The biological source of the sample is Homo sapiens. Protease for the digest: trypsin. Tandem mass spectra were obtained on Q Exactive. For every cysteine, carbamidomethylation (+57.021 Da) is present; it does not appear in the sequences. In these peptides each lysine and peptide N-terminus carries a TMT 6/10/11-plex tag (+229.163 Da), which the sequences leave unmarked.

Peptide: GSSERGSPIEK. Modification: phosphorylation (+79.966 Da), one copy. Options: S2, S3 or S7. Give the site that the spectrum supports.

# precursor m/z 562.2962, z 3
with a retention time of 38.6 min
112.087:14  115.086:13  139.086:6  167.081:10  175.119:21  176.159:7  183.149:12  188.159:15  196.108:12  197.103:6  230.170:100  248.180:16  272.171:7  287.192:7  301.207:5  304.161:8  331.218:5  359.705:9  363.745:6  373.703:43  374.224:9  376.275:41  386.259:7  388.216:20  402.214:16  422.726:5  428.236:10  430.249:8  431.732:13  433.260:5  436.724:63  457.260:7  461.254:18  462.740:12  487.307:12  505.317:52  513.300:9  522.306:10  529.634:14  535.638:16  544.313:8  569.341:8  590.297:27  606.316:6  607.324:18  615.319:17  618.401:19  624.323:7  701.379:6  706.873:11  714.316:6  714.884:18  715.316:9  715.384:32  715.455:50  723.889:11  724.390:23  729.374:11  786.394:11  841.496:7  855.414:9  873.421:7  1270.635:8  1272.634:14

Modification site S7, peptide GSSERGS(ph)PIEK. Agreement with b5²⁺ at 373.703, b3 at 461.254 and b4 at 590.297 is found for S7 but not for S3. S7 accounts for b5²⁺ at 373.703, b3 at 461.254 and b4 at 590.297, which S2 cannot do.

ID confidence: confident, 99%
Peak identities:
| m/z | ion |
|---|---|
| 376.28 | y1 |
| 505.32 | y2 |
| 618.40 | y3 |
| 715.46 | y4 |
| 287.19 | b1 |
| 374.22 | b2 |
| 461.25 | b3 |
| 590.30 | b4 |
| 373.70 | b5²⁺ |
| 402.21 | b6²⁺ |
| 487.31 | y2-H2O |
| 841.50 | y6-H3PO4 |
| 729.37 | b5-NH3 |
| 786.39 | b6-NH3 |
| 436.72 | b7-H3PO4²⁺ |
| 606.32 | b10-H3PO4²⁺ |
| 433.26 | a3 |
| 529.63 | parent-H3PO4³⁺ |
| 112.09 | Imm-R-NH3 |
| 230.17 | intact tag |